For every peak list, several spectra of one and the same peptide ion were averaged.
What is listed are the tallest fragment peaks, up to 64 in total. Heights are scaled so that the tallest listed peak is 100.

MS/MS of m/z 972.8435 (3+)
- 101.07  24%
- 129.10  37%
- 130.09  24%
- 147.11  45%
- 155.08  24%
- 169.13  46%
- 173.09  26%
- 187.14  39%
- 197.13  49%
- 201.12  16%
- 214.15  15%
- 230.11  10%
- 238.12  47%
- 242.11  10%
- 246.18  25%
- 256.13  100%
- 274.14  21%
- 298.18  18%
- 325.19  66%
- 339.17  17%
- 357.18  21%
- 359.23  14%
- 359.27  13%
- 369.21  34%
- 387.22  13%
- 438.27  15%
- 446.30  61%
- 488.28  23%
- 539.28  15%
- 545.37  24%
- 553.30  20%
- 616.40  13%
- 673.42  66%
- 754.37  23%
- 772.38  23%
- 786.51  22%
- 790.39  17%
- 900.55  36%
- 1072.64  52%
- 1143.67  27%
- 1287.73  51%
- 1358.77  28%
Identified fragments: Q immonium 101.07, y1-H2O 129.10, y1-NH3 130.09, y1 147.11, b2-H2O 155.08, int. PV-CO 169.13, b2 173.09, int. PV 197.13, int. SL 201.12, int. TAG 230.11, y2 246.18, b3-H2O 256.13, b3 274.14, int. TPV 298.18, int. PVQ 325.19, int. QID 357.18, a4 359.23, y3 359.27, b4-H2O 369.21, b4 387.22, int. PVQI 438.27, y4 446.30, b5 488.28, y5 545.37, int. PVQID 553.30, y6 616.40, y7 673.42, b9-H2O 772.38, y8 786.51, b9 790.39, y9 900.55, y11 1072.64, y12 1143.67, y14 1287.73, y15 1358.77
Peptide call: ATTITSGGTPVQIDN[+0.9840]TAGSATANLGAVSLVK [0.98]
Modified residues: deamidation on N15; Monoisotopic mass: 2915.5088 Da; Protein: Flagellin (fliC, P04949); Stretches of unproven order: A1-T2, S6-T9, P10-T16, G18-S19, T21-A22

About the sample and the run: The sample comes from Escherichia coli. Peptides were fragmented with HCD.